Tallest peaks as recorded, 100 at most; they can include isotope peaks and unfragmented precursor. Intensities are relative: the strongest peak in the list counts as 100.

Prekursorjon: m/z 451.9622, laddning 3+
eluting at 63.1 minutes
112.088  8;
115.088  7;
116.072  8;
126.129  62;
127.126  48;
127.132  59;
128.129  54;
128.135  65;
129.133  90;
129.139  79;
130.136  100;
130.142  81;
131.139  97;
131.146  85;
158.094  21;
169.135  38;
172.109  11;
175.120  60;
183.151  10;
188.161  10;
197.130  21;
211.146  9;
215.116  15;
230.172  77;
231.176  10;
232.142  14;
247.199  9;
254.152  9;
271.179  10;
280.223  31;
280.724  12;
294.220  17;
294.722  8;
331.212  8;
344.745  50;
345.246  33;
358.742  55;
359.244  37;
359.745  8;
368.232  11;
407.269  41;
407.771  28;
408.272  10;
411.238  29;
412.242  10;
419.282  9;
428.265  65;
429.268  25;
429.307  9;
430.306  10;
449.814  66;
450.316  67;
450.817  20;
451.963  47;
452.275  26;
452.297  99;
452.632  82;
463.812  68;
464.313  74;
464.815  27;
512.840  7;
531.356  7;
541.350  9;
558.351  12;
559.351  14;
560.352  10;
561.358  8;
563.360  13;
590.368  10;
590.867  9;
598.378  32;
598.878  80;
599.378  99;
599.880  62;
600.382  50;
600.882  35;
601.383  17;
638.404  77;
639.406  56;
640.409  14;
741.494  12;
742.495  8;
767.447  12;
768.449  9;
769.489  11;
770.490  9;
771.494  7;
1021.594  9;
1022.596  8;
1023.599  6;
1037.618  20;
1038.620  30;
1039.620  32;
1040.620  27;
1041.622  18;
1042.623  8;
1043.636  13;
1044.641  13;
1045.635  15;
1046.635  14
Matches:
#1 (tmt)-K(tmt)EPLPVGR, 0.99
PTMs: a TMT 6/10/11-plex tag on the N-terminus and a TMT 6/10/11-plex tag on K1
Molecular formula: C56[13C]8H110N14[15N]2O15
Calculated mass: 1352.8546 Da
Intensity explained: 56%
Cleavages seen: 7 of 7
Source protein: D-alanine--D-alanyl carrier protein ligase (dltA, B8FZF0)
Protein positions: 315-322
Measured neutral mass: 1352.865 Da
Residues the ladder does not order: none
Fragment matches:
mz,ion
112.088,imm. R-NH3
126.129,reporter
127.126,reporter
127.132,reporter
128.129,reporter
128.135,reporter
129.133,reporter
129.139,reporter
130.136,reporter
130.142,reporter
131.139,reporter
131.146,reporter
158.094,y1-NH3
175.120,y1
215.116,y2-NH3
230.172,intact tag
231.176,intact tag iso1
232.142,y2
254.152,int(PVG)
271.179,y5²⁺
294.220,b1²⁺
294.722,b1²⁺ iso1
331.212,y3
358.742,b2²⁺
359.244,b2²⁺ iso1
359.745,b2²⁺ iso2
407.269,b3²⁺
407.771,b3²⁺ iso1
408.272,b3²⁺ iso2
411.238,y4-NH3
412.242,y4-NH3 iso1
428.265,y4
429.268,y4 iso1
451.963,p³⁺
463.812,b4²⁺
464.313,b4²⁺ iso1
464.815,b4²⁺ iso2
541.350,y5
638.404,y6
639.406,y6 iso1
640.409,y6 iso2
767.447,y7
768.449,y7 iso1

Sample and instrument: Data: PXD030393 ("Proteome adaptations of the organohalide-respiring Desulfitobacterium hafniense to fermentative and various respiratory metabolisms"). Species: Desulfitobacterium hafniense DCB-2. Experimental condition: strain: DCB-2; material: cells; extract: OFF-Gel peptide fraction; fraction: 12. The protein sample was treated with trypsin for digestion. Instrument: Orbitrap Fusion Lumos; fragmentation: HCD.